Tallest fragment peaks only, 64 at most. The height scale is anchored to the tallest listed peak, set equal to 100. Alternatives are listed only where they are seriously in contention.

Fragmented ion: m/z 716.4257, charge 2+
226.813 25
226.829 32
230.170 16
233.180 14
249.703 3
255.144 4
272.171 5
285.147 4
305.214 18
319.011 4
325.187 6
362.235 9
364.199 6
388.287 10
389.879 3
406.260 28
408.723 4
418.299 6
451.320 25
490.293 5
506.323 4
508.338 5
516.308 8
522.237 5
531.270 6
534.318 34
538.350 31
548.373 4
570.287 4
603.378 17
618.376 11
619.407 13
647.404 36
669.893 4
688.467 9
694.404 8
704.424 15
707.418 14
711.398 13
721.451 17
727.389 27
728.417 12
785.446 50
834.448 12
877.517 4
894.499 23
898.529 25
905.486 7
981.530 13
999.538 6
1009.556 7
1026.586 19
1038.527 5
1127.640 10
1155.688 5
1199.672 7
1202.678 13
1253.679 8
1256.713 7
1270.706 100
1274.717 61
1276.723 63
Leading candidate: (tmtpro)-TQLGW(kyn)SK(tmtpro)
Estimated probability: 90%
Modifications: a TMTpro tag on the N-terminus, oxidation to kynurenine on W5 and a TMTpro tag on K7; Formula: C52[13C]14H108N12[15N]4O18; Bond coverage: 6 of 6; From protein: Acetyl-CoA acyltransferase (Bd2070, Q6MLE2); Protein's organism: Bdellovibrio bacteriovorus; Neutral mass: 1430.837 Da
Interpreted peaks: intact tag 305.214, b1 406.260, y1 451.320, a2 506.323, b2-H2O 516.308, b2 534.318, y2 538.350, a3 619.407, b3 647.404, b4 704.424, parent-H2O++ 707.418, y3-NH3 711.398, y3 728.417, y4 785.446, b5 894.499, y5 898.529, b6 981.530, y6-NH3 1009.556, y6 1026.586

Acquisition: The protein sample was treated with trypsin for digestion. Tandem mass spectra were obtained on Orbitrap Fusion Lumos.